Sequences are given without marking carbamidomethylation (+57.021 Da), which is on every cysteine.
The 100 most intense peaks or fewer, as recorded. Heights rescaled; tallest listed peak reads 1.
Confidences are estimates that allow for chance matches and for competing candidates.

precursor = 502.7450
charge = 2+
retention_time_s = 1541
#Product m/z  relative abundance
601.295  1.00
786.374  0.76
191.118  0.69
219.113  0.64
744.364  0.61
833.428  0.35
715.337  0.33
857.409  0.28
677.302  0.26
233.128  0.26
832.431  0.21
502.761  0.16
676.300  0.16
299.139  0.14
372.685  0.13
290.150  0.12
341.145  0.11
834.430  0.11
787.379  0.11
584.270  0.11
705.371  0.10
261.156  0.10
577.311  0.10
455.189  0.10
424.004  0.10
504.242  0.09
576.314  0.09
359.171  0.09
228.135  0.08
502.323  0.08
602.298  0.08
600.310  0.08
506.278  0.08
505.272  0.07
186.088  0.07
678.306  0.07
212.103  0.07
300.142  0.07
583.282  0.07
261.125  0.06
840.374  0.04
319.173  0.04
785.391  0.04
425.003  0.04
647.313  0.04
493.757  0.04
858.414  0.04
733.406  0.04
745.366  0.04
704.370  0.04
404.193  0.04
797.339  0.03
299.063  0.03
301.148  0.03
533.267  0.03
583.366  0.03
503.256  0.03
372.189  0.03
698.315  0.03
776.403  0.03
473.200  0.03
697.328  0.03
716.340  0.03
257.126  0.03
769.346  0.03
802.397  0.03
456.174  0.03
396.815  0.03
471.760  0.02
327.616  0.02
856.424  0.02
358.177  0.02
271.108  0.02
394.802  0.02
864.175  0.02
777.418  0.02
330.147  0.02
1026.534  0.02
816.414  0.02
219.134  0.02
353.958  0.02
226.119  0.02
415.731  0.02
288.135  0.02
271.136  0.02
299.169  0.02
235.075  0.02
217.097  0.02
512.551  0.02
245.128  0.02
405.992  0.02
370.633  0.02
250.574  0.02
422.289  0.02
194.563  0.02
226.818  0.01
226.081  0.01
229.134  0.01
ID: FAANPN[Deamidated]QNK (uncertain); FAANPNQ[Deamidated]NK (uncertain)
The peaks do not settle the modification site.
From protein: ELAV-like protein 1 (ELAVL1, Q15717)
Protein positions: 183-191
Protein's organism: Homo sapiens
Measured neutral mass: 1003.475 Da
Annotation for the first candidate: {"186.088": "int(AN)", "191.118": "a(2)", "212.103": "int(NP)", "219.113": "b(2)", "257.126": "int(AAN)", "261.156": "y(2)", "290.150": "b(3)", "341.145": "int(PN[Deamidated]Q)", "358.177": "y(6)^2+", "372.189": "y(3)-17", "404.193": "b(4)", "455.189": "int(NPN[Deamidated]Q)", "584.270": "y(5)-17", "601.295": "y(5)", "602.298": "y(5) isotope", "698.315": "y(6)-17", "715.337": "y(6)", "716.340": "y(6) isotope", "769.346": "y(7)-17", "786.374": "y(7)", "787.379": "y(7) isotope", "857.409": "y(8)", "858.414": "y(8) isotope"}

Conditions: Sample origin: Homo sapiens. Sample conditions: run type: fraction series; material: cell lysate tryptic digest; method: 2D SCX-RP UHPLC-MS/MS, short gradients; fraction: SCX 10 mM salt step. Proteins were proteolysed with trypsin. Fragmentation type: HCD.